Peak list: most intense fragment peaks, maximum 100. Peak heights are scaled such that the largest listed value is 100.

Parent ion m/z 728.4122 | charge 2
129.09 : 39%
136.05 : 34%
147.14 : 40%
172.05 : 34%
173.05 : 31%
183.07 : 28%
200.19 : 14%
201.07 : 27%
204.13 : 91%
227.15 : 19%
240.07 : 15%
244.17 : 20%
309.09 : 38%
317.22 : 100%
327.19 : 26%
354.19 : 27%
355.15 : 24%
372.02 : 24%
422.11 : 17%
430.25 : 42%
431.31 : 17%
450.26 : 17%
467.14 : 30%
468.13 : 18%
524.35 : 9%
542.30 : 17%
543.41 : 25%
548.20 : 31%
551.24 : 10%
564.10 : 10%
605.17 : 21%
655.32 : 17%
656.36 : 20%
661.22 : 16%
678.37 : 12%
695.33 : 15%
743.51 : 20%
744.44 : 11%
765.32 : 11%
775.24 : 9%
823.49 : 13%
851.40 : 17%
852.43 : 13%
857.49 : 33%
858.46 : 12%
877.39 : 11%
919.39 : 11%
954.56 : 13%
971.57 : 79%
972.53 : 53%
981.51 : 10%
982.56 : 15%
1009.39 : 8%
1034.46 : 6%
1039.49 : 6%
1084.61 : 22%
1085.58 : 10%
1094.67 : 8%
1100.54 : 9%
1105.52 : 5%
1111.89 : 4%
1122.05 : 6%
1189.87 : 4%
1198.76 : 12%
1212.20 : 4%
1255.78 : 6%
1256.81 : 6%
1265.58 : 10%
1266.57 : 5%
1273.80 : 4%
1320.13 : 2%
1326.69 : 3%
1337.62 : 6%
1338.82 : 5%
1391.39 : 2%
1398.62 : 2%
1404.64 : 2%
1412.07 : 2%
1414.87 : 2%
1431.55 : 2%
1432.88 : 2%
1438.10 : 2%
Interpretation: EAGNINNSLLILGK (99%)
Chemical formula: C63H110N18O21
Mass error: +0.4 ppm
Matched intensity: 56%
Bonds covered: 13 of 13
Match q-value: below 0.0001
Measured neutral mass: 1454.810 Da
Residues the ladder does not order: none
Annotated peaks:
mz,ion
129.09,y1-H2O
147.14,y1
183.07,b2-H2O
201.07,b2
204.13,y2
240.07,b3-H2O
317.22,y3
354.19,b4-H2O
372.02,b4
430.25,y4
431.31,y4 isotope
467.14,b5-H2O
543.41,y5
656.36,y6
695.33,b7-H2O
743.51,y7
744.44,y7 isotope
857.49,y8
858.46,y8 isotope
954.56,y9-NH3
971.57,y9
972.53,y9 isotope
1009.39,b10-NH3
1084.61,y10
1085.58,y10 isotope
1198.76,y11
1255.78,y12
1256.81,y12 isotope
1326.69,y13

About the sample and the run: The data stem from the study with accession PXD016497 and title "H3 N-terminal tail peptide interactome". Organism of origin: Xenopus laevis. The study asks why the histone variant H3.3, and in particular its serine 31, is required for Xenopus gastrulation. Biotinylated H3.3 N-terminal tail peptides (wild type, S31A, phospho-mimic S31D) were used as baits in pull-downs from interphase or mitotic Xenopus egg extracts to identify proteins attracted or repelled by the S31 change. Sample details: material: egg extract; extract: biotinylated H3.3 N-terminal tail peptide pull-down, streptavidin beads. Protease: trypsin. Recorded with HCD fragmentation (instrument: Orbitrap Fusion). MS2 resolution: low (0.5 m/z tolerance).